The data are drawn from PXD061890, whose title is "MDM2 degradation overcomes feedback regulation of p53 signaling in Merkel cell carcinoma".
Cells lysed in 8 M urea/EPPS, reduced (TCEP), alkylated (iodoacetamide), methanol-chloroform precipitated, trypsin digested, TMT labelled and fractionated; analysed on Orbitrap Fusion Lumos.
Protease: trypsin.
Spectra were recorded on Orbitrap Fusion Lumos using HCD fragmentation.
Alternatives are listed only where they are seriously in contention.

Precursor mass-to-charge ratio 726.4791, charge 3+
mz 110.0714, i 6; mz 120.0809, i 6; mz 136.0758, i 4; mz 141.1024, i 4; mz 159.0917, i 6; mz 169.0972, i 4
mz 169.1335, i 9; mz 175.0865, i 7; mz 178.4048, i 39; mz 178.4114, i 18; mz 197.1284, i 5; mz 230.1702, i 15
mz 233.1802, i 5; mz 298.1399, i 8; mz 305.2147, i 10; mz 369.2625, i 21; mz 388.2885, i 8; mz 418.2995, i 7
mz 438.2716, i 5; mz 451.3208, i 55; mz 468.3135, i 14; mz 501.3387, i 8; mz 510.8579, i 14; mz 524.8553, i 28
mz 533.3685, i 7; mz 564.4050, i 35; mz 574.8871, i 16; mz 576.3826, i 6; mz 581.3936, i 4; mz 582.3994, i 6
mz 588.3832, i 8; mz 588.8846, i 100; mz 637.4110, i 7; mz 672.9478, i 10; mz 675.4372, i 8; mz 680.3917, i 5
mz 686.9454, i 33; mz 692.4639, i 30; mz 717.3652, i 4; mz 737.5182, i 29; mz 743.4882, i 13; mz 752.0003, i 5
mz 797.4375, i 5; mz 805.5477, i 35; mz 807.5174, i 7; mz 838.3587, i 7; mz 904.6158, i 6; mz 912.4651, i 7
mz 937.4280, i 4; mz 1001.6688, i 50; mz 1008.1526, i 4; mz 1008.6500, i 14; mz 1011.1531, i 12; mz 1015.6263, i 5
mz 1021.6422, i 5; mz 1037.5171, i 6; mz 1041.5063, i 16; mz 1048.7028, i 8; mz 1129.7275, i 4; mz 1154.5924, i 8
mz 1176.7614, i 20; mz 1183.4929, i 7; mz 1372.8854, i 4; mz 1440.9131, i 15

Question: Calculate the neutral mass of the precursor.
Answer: In daltons, 2176.415, from (m/z − 1.00728) × 3.

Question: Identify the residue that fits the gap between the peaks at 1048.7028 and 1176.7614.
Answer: A residue mass of 128.0586, that of glutamine (Q), matches the observed gap of 128.0586.

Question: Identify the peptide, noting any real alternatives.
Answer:
  (+304.21)-K(+304.21)PTLQPVLQLK(+304.21) (prob. 0.99)

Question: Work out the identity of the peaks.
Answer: [(451.3208, "y1"), (564.4050, "y2"), (692.4639, "y3"), (805.5477, "y4"), (904.6158, "y5"), (1001.6688, "y6"), (501.3387, "y6^2"), (1129.7275, "y7"), (1440.9131, "y10"), (737.5182, "b1"), (369.2625, "b1^2"), (468.3135, "b3^2"), (1048.7028, "b4"), (524.8553, "b4^2"), (1176.7614, "b5"), (588.8846, "b5^2"), (637.4110, "b6^2"), (1372.8854, "b7"), (686.9454, "b7^2"), (743.4882, "b8^2"), (807.5174, "b9^2"), (675.4372, "y3-NH3"), (169.1335, "internal-PV-CO"), (197.1284, "internal-PV"), (438.2716, "internal-LQPV"), (305.2147, "whole tag")]

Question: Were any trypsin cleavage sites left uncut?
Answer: None present.

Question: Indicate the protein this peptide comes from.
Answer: Histone-lysine N-methyltransferase 2B (KMT2B, Q9UMN6), residues 1126 to 1136.